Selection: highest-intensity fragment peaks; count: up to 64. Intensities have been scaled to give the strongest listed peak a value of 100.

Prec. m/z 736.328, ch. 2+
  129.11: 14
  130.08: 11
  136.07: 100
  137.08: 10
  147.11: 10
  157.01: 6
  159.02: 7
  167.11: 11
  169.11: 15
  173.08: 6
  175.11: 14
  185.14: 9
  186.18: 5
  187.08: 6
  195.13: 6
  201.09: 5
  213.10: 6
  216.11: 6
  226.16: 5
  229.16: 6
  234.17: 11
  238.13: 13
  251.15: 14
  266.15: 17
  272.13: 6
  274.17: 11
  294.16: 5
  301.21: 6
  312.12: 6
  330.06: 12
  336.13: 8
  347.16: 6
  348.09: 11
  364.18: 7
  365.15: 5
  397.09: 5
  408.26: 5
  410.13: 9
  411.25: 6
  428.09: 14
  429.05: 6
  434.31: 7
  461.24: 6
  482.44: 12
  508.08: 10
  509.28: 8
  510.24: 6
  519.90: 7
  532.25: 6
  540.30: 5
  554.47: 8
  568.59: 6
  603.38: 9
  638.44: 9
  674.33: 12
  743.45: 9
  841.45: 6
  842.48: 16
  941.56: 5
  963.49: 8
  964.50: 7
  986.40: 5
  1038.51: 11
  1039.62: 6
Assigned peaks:
147.11,y1 +K
234.17,y2 +S
347.16,y3 +L
674.33,y6 +PTE
841.45,y7 +S[Phospho]
169.11,b2 +AP
336.13,b3 +S[Phospho]
532.25,b5 +PV
129.11,y1-H2O
216.11,y2-H2O
330.06,y3-NH3
743.45,y7-H3PO4
842.48,y8-H3PO4
941.56,y9-H3PO4
1038.51,y10-H3PO4
238.13,b3-H3PO4
434.31,b5-H3PO4
603.38,y11-H3PO4²⁺ or a6
Match: APS[Phospho]PVVS[Phospho]PTELSK (confidence 99%)
Formula: C58H100N14O26P2
Calculated mass: 1470.6408 Da
Share of listed intensity explained: 28%
Taxon: Mus musculus
Precursor neutral mass: 1470.641 Da
Order not shown by the fragments: A1-P2, P4-V5, P8-E10

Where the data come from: The origin of the sample is Mus musculus. Instrument for these spectra: Orbitrap Fusion Lumos. Fragment masses are of low resolution, good to about 0.5 m/z.